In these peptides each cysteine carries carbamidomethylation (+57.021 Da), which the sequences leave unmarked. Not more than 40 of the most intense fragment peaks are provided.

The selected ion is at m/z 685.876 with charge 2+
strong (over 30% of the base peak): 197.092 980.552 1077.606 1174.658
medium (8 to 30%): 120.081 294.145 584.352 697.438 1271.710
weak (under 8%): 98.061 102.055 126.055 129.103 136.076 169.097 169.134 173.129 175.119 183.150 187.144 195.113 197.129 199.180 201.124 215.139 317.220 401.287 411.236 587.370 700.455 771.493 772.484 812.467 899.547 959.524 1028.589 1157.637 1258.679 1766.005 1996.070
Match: [Formyl]-APPPPADLPLAQR, moderate, 80%
Precursor neutral mass: 1369.737 Da
Peak labels:
175.119: y1
584.352: y5
697.438: y6
812.467: y7
980.552: y9
1077.606: y10
1174.658: y11
1271.710: y12
197.092: b2
294.145: b3
1157.637: y11-NH3
169.097: a2
195.113: int(PP)

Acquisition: Organism of origin: Sordaria macrospora. Digest: trypsin. The mass spectrometer was Q Exactive HF. Fragment m/z values are singly charged equivalents where a charge could be assigned, and as recorded otherwise.